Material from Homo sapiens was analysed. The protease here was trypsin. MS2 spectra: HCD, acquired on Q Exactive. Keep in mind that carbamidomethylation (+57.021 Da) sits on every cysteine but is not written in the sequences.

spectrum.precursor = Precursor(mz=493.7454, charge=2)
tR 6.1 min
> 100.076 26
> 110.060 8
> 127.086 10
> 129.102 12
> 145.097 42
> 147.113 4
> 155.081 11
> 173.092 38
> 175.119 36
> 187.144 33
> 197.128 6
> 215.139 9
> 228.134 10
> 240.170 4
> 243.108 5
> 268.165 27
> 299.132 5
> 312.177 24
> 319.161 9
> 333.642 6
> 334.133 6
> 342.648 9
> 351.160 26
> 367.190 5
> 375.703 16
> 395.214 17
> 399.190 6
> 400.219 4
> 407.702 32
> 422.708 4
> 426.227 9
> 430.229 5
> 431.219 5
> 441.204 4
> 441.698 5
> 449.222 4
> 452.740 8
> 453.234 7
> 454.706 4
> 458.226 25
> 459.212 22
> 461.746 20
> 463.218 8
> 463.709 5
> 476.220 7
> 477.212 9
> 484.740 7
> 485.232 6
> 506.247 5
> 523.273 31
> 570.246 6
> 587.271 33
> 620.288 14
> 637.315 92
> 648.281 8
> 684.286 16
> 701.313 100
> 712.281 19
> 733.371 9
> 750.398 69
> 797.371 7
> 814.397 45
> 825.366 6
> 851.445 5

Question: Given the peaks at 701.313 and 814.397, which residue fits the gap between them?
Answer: Difference 113.084, in line with leucine or isoleucine (L/I) (residue mass 113.084).

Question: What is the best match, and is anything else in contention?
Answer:
- ATLNQM(ox)HR, confident

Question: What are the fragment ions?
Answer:
| m/z | ion |
|---|---|
| 175.119 | y1 |
| 312.177 | y2 |
| 459.212 | y3 |
| 587.271 | y4 |
| 701.313 | y5 |
| 351.160 | y5^2 |
| 814.397 | y6 |
| 407.702 | y6^2 |
| 458.226 | y7^2 |
| 173.092 | b2 |
| 400.219 | b4 |
| 395.214 | y3-CH4SO |
| 441.204 | y3-H2O |
| 523.273 | y4-CH4SO |
| 570.246 | y4-NH3 |
| 637.315 | y5-CH4SO |
| 684.286 | y5-NH3 |
| 319.161 | y5-CH4SO^2 |
| 342.648 | y5-NH3^2 |
| 750.398 | y6-CH4SO |
| 797.371 | y6-NH3 |
| 375.703 | y6-CH4SO^2 |
| 399.190 | y6-NH3^2 |
| 851.445 | y7-CH4SO |
| 426.227 | y7-CH4SO^2 |
| 449.222 | y7-H2O^2 |
| 155.081 | b2-H2O |
| 268.165 | b3-H2O |
| 145.097 | a2 |
| 461.746 | precursor-CH4SO^2 |
| 484.740 | precursor-H2O^2 |
| 485.232 | precursor-NH3^2 |
| 187.144 | internal TL-CO |
| 197.128 | internal TL-H2O |
| 215.139 | internal TL |
| 228.134 | internal LN |
| 243.108 | internal NQ |

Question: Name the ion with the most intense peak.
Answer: That peak, m/z 701.313, is y5: the last 5 residues (NQMHR), charge 1+.